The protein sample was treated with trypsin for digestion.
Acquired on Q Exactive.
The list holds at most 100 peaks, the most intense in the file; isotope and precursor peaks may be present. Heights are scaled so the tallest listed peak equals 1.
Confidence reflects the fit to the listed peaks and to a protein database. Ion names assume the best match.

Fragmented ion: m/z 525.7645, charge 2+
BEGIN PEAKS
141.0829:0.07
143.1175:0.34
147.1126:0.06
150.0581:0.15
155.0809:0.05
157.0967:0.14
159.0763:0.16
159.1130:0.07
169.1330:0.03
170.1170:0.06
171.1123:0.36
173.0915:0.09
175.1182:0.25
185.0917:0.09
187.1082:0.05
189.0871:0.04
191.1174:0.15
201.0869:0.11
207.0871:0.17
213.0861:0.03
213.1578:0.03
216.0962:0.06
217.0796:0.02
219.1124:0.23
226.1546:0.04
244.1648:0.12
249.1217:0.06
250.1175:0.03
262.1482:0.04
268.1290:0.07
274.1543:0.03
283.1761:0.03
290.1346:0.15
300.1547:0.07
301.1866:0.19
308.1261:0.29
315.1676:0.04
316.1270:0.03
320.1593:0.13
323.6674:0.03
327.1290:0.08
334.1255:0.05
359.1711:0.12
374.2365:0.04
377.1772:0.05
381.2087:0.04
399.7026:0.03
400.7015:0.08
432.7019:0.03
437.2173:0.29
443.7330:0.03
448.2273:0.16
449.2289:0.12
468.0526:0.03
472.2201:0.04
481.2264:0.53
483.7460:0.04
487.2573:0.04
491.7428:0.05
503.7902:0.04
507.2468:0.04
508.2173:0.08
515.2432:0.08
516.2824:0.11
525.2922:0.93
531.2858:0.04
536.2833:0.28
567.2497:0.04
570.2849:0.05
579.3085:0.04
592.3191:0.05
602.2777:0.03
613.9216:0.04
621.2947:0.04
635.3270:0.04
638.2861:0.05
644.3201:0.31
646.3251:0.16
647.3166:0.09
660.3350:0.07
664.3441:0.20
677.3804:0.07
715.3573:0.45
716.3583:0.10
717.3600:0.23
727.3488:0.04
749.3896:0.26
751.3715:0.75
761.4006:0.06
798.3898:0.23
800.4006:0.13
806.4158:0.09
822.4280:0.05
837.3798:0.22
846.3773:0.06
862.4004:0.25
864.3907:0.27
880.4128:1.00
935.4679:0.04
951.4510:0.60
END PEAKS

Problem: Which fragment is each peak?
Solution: 175.1182 y1; 437.2173 y3; 536.2833 y4; 664.3441 y5; 751.3715 y6; 880.4128 y7; 951.4510 y8; 171.1123 b2; 300.1547 b3; 515.2432 b5; 646.3251 y5-H2O; 647.3166 y5-NH3; 323.6674 y5-H2O(2+); 862.4004 y7-H2O; 143.1175 a2; 315.1676 internal-SQV

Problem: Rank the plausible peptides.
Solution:
1. VAESQVFDR [99%]

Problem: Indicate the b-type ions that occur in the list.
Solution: b2, b3 and b5.